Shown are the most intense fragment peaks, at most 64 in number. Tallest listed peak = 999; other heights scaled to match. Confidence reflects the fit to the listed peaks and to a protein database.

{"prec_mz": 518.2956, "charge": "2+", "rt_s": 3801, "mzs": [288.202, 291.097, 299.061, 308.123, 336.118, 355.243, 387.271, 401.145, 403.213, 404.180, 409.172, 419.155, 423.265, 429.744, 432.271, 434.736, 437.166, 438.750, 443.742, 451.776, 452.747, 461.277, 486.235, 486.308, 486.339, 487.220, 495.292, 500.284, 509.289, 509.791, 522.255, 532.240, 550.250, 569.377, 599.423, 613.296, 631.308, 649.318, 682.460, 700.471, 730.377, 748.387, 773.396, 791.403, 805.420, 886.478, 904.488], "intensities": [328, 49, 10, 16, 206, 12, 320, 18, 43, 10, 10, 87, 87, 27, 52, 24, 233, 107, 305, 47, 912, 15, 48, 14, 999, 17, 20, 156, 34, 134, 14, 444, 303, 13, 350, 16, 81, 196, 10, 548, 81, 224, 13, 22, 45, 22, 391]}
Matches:
1. DGYTIVVRI (99%)
Precursor error: +0.6 ppm | Share of listed intensity explained: 89% | Organism: Homo sapiens | Neutral mass: 1034.577 Da
Marked peaks: y2+ at 288.202 | a3+ at 308.123 | b3+ at 336.118 | int. VVR at 355.243 | y3+ at 387.271 | a4+ at 409.172 | b4-H2O+ at 419.155 | y7-H2O++ at 423.265 | y7++ at 432.271 | b4+ at 437.166 | b8-H2O++ at 443.742 | y8-H2O++ at 451.776 | b8++ at 452.747 | y4+ at 486.339 | precursor-H2O++ at 509.289 | a5+ at 522.255 | b5-H2O+ at 532.240 | b5+ at 550.250 | y5+ at 599.423 | b6-H2O+ at 631.308 | b6+ at 649.318 | y6-H2O+ at 682.460 | y6+ at 700.471 | b7-H2O+ at 730.377 | b7+ at 748.387 | b8-H2O+ at 886.478 | b8+ at 904.488

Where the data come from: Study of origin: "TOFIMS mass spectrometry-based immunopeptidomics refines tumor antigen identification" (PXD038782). Species: Homo sapiens. Recorded for this sample: extract: HLA ligand immunoaffinity purification; method: Orbitrap Fusion Lumos DDA. The analysis was done without digesting the sample with a protease. Ion dissociation was performed by CID.